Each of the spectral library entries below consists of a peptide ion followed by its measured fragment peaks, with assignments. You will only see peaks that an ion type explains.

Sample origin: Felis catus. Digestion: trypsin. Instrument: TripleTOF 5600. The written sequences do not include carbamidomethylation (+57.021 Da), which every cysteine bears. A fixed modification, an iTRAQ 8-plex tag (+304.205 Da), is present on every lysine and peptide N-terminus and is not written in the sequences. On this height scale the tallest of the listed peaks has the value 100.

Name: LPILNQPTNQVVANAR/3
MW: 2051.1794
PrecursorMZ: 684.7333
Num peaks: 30
158.092 4 y1-NH3
175.118 13 y1
199.109 4 internal-PT
211.144 6 internal-PI
229.133 4 y2-NH3
243.107 8 internal-NQ
246.156 7 y2
305.213 18 intact tag
342.176 5 internal-NQV
360.202 5 y3
390.300 10 a1
418.295 100 b1
431.236 14 y4
438.269 5 internal-PILN
441.211 11 internal-NQPT
513.281 4 y5-NH3
515.351 5 b2
530.307 18 y5
600.429 4 a3
628.429 27 b3
629.384 13 y6
639.349 6 internal-PTNQVV
740.399 4 y7-NH3
757.429 7 y7
854.449 4 y8-NH3
871.491 12 y8
972.521 9 y9
1051.551 4 y10-H2O
1069.575 47 y10
1180.613 5 y11-NH3
How sure: very high, 99%